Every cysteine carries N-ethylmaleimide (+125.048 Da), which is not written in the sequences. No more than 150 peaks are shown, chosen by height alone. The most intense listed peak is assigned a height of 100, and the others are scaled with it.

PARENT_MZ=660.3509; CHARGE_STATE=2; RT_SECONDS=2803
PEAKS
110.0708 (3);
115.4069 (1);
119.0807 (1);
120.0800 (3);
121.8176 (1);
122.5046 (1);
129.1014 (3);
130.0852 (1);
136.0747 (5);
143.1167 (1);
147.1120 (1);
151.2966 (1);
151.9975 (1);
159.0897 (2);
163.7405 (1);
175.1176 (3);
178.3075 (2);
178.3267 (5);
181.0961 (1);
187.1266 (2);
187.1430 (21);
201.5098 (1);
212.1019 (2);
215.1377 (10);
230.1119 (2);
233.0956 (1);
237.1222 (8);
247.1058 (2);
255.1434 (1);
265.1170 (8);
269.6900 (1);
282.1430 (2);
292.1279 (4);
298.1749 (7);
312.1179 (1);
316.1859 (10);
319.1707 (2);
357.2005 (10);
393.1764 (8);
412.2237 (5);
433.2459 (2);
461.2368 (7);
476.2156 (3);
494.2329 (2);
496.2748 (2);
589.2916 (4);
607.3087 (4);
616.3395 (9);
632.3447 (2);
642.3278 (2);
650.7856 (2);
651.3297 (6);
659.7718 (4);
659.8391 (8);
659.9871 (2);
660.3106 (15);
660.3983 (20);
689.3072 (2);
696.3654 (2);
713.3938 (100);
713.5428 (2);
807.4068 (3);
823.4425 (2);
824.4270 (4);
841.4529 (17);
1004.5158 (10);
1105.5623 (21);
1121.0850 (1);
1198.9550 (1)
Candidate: TITYQPPSISGR
Confidence: 99%
Modifications: none
Molecular formula: C58H94N16O19
Calculated mass: 1318.6881 Da
Mass error: -0.7 ppm
Bond coverage: 7 of 11
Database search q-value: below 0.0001
Neutral mass: 1318.687 Da
Termini: one end was not made by the enzyme
Order not fixed by the main ion series: T1-I2, P7-I9, S10-G11
Identified fragments: 136.07 Y immonium | 175.12 y1 | 187.14 a2 | 215.14 b2 | 237.12 int(TY-CO) | 247.11 int(TY-H2O) | 265.12 int(TY) | 282.14 int(PPS) | 292.13 int(YQ) | 298.17 b3-H2O | 316.19 b3 | 319.17 y3 | 357.20 y7 2+ | 393.18 int(TYQ) | 412.22 y8-H2O 2+ | 461.24 b4-H2O | 589.29 b5-H2O | 607.31 b5 | 616.34 y6 | 696.37 y7-NH3 | 713.39 y7 | 823.44 y8-H2O | 824.43 y8-NH3 | 841.45 y8 | 1004.52 y9 | 1105.56 y10

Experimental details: The study's record names Yarrowia lipolytica and Rhodotorula toruloides. Sample details: strain: IFO0880; material: cells; method: label-free data-dependent acquisition, Orbitrap Fusion Lumos. The proteins were cleaved with trypsin. Fragmentation = HCD.